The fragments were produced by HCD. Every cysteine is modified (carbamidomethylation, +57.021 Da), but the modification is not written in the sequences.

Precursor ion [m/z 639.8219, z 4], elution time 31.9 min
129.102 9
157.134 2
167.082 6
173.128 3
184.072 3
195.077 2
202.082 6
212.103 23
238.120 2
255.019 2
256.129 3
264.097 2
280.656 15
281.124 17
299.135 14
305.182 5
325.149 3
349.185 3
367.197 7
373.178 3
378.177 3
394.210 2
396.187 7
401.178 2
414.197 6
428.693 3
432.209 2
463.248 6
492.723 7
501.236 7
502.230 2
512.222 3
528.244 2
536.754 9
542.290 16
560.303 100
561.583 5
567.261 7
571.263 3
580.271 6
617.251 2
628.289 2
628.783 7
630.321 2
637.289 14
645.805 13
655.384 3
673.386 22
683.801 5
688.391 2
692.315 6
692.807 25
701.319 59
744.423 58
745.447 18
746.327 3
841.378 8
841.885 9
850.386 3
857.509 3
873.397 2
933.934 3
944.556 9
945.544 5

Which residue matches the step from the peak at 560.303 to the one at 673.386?
Peak-to-peak difference 113.083; matches leucine or isoleucine (L/I), residue mass 113.084.

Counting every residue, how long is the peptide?
Number of residues: 24.

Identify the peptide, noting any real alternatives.
  KSREEDQQASNQPNSIALPGTSAK (confident)

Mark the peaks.
y1-H2O 129.10
internal SN-H2O 184.07
internal SN 202.08
internal PN 212.10
internal PGT-H2O 238.12
internal PGT 256.13
y6(2+) 280.66
internal PNS-H2O 281.12
internal PNS 299.14
y3 305.18
b6(2+) 373.18
internal QASN 401.18
internal PGTSA 414.20
b7-NH3(2+) 428.69
y5 463.25
b8-NH3(2+) 492.72
b8(2+) 501.24
b9-NH3(2+) 528.24
b9(2+) 536.75
y6-H2O 542.29
y6 560.30
b15(3+) 567.26
b10-H2O(2+) 571.26
b10(2+) 580.27
b11-H2O(2+) 628.29
b11-NH3(2+) 628.78
b5 630.32
b11(2+) 637.29
y7-H2O 655.38
y7 673.39
b12-H2O(2+) 692.32
b12-NH3(2+) 692.81
b12(2+) 701.32
y8 744.42
b15-H2O(2+) 841.38
b15-H2O(2+) isotope 841.89
b15(2+) 850.39
y9 857.51
b7 873.40
b17-NH3(2+) 933.93

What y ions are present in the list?
y3, y5, y6, y7, y8 and y9.

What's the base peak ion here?
For m/z 560.303, the assignment is y6: the last 6 residues (PGTSAK), charge 1+.

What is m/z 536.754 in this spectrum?
m/z 536.754 is labelled b9(2+), which refers to the first 9 residues (KSREEDQQA), charge 2+.